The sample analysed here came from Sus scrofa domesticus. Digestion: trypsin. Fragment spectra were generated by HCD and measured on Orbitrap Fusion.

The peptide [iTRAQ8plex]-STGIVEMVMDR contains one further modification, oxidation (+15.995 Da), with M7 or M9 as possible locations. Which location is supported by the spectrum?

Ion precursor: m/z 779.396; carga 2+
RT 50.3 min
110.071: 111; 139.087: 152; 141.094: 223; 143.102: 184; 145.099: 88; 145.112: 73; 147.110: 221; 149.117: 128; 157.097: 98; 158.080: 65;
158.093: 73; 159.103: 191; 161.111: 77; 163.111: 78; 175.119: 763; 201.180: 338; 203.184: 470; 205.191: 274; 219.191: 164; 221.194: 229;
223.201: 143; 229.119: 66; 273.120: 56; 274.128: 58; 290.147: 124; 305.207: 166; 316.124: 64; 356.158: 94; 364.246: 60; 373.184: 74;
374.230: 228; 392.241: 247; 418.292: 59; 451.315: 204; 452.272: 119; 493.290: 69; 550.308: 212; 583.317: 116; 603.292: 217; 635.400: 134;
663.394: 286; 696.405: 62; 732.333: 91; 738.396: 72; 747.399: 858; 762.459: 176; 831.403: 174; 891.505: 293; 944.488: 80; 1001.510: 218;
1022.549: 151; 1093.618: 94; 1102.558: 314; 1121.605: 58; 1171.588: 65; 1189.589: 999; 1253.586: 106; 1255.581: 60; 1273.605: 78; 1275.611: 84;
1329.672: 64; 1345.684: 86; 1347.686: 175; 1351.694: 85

Position of the modification: M9. Written out: [iTRAQ8plex]-STGIVEMVM[Oxidation]DR. M9 accounts for b7 at 1022.549 and b8 at 1121.605, which M7 cannot do.

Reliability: 95%
Fragment matches: 175.119 [y1]; 290.147 [y2]; 392.241 [b1]; 493.290 [b2]; 550.308 [b3]; 663.394 [b4]; 762.459 [b5]; 891.505 [b6]; 1022.549 [b7]; 1121.605 [b8]; 158.093 [y1-NH3]; 273.120 [y2-NH3]; 373.184 [y3-CH4SO]; 603.292 [y5-CH4SO]; 732.333 [y6-CH4SO]; 831.403 [y7-CH4SO]; 944.488 [y8-CH4SO]; 1102.558 [y10-CH4SO]; 364.246 [a1]; 635.400 [a4]; 1093.618 [a8]; 747.399 [p-CH4SO++]